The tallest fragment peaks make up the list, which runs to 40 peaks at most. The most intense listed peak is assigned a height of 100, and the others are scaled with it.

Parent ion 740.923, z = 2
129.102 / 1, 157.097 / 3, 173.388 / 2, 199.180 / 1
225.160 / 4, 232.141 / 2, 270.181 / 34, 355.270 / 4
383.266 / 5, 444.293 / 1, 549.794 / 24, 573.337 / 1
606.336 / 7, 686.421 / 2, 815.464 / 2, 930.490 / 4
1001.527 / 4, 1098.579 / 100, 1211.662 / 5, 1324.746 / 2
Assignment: GVLLPADELELVGR
Probability correct: 0.99
Calculated monoisotopic mass: 1479.8297 Da
Intensity explained: 96%
Bond coverage: 10 of 13
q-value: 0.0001
Species: Ferrimicrobium acidiphilum
Neutral mass: 1479.831 Da
Residues whose order the peaks leave open: G1-V2, L11-V12, G13-R14
Assigned peaks:
129.102,a2
157.097,b2
232.141,y2
270.181,b3
355.270,a4
383.266,b4
444.293,y4
549.794,y10^2
573.337,y5
606.336,y11^2
686.421,y6
815.464,y7
930.490,y8
1001.527,y9
1098.579,y10
1211.662,y11
1324.746,y12

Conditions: Sample origin: Ferrimicrobium acidiphilum DSM 19497. Experimental condition: run type: fraction series; strain: DSM 19497; material: cells; fraction: basic reverse phase fraction 09. Proteins were digested with trypsin. Acquired on Orbitrap Fusion with HCD.